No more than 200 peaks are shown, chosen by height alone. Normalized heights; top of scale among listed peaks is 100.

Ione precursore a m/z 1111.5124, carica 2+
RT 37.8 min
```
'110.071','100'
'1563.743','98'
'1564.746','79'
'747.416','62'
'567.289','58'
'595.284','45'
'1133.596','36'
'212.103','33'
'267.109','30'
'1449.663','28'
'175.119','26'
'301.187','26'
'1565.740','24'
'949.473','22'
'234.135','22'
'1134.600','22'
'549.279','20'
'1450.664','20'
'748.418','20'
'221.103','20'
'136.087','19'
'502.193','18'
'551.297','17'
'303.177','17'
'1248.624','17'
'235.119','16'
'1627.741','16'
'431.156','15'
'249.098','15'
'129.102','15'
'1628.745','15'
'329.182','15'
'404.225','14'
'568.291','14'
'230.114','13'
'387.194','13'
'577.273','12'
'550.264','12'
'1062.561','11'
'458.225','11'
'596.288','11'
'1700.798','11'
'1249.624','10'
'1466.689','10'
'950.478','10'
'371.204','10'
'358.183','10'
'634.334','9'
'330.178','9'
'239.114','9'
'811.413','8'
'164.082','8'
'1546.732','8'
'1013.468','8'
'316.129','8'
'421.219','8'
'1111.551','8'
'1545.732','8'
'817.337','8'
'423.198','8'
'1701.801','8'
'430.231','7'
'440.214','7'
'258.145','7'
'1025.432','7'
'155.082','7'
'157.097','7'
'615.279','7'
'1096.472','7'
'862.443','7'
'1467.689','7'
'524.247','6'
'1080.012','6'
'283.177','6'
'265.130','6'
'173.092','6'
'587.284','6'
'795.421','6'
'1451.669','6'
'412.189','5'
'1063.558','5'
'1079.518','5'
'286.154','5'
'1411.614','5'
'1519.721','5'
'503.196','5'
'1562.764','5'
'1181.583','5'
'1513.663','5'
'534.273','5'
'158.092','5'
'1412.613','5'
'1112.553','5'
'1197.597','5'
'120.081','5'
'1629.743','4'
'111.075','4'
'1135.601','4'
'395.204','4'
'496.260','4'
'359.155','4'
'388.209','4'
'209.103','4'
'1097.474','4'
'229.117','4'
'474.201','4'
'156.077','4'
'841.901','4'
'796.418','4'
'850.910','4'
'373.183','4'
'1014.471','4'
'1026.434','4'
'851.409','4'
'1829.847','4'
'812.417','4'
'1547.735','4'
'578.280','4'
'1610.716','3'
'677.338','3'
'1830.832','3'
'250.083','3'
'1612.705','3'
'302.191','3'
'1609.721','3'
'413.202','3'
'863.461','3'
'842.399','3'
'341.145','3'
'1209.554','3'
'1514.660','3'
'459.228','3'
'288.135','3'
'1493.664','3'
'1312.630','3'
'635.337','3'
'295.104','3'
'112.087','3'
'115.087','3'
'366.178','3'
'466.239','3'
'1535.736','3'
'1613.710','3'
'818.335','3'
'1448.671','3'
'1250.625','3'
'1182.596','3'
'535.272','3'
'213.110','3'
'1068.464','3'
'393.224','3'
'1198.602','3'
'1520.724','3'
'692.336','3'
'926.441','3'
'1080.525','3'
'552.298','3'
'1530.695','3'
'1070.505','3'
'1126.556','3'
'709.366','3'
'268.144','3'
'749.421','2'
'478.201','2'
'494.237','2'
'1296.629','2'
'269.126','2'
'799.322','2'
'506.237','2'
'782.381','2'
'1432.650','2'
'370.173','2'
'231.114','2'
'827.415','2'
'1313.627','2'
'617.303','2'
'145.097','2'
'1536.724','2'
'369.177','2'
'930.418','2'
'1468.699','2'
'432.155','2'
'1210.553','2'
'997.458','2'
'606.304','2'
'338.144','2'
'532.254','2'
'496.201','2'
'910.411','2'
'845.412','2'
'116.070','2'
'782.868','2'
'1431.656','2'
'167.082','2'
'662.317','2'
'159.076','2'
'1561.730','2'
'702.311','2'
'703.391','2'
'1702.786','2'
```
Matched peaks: 110.071 = H immonium | 111.075 = H immonium isotope | 112.087 = R-NH3 immonium | 120.081 = F immonium | 145.097 = a2 | 155.082 = b2-H2O | 158.092 = y1-NH3 | 173.092 = b2 | 175.119 = y1 | 212.103 = b3-H2O | 230.114 = b3 | 231.114 = b3 isotope | 258.145 = int. TGV | 286.154 = y2-NH3 | 301.187 = a4 | 302.191 = a4 isotope | 303.177 = y2 | 329.182 = b4 | 366.178 = int. VEH | 404.225 = y3 | 423.198 = int. GVEH | 430.231 = a5 | 431.156 = int. PW[+31.9898]D | 432.155 = int. PW[+31.9898]D isotope | 440.214 = b5-H2O | 458.225 = b5 | 459.228 = b5 isotope | 502.193 = int. PW[+31.9898]DA | 503.196 = int. PW[+31.9898]DA isotope | 551.297 = y4 | 552.298 = y4 isotope | 567.289 = a6 | 568.291 = a6 isotope | 577.273 = b6-H2O | 578.280 = b6-H2O isotope | 595.284 = b6 | 596.288 = b6 isotope | 615.279 = int. PW[+31.9898]DAI | 634.334 = y5-CH4SO | 635.337 = y5-CH4SO isotope | 692.336 = b7 | 702.311 = int. PW[+31.9898]DAIS | 747.416 = y6-CH4SO | 748.418 = y6-CH4SO isotope | 749.421 = y6-CH4SO 2nd isotope | 811.413 = y6 | 812.417 = y6 isotope | 862.443 = y7-CH4SO | 910.411 = b8 | 926.441 = y7 | 949.473 = y8-CH4SO | 950.478 = y8-CH4SO isotope | 1013.468 = y8 | 1014.471 = y8 isotope | 1025.432 = b9 | 1026.434 = b9 isotope | 1062.561 = y9-CH4SO | 1063.558 = y9-CH4SO isotope | 1079.518 = precursor-CH4SO 2+ | 1080.012 = precursor-CH4SO 2+ isotope | 1096.472 = b10 | 1097.474 = b10 isotope | 1126.556 = y9 | 1133.596 = y10-CH4SO | 1134.600 = y10-CH4SO isotope | 1135.601 = y10-CH4SO 2nd isotope | 1197.597 = y10 | 1198.602 = y10 isotope | 1209.554 = b11 | 1210.553 = b11 isotope | 1248.624 = y11-CH4SO | 1249.624 = y11-CH4SO isotope | 1250.625 = y11-CH4SO 2nd isotope | 1312.630 = y11 | 1313.627 = y11 isotope | 1411.614 = b13 | 1412.613 = b13 isotope | 1466.689 = y12-CH4SO | 1467.689 = y12-CH4SO isotope | 1468.699 = y12-CH4SO 2nd isotope | 1513.663 = y12-NH3 | 1514.660 = y12-NH3 isotope | 1530.695 = y12 | 1563.743 = y13-CH4SO | 1564.746 = y13-CH4SO isotope | 1565.740 = y13-CH4SO 2nd isotope | 1609.721 = y13-H2O | 1610.716 = y13-H2O isotope | 1627.741 = y13 | 1628.745 = y13 isotope | 1629.743 = y13 2nd isotope | 1700.798 = y14-CH4SO | 1701.801 = y14-CH4SO isotope | 1829.847 = y15-CH4SO
Potential peptides: {"ATGVEHPW[+31.9898]DAISDLM[+15.9949]FTQR": 0.90}
Theoretical neutral mass: 2221.0110 Da | Precursor error: -0.3 ppm | Matched intensity: 66% | Backbone bonds with an ion: 16 of 18 | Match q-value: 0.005 | Observed mass: 2221.010 Da

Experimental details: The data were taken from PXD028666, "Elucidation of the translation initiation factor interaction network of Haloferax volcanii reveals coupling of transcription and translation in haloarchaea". The material is from Haloferax volcanii. The sample: material: cytoplasmic extract, nickel affinity eluate; extract: His6-tag co-affinity isolation, tryptic digest. Digest: trypsin. Instrument: LTQ Orbitrap Velos, HCD.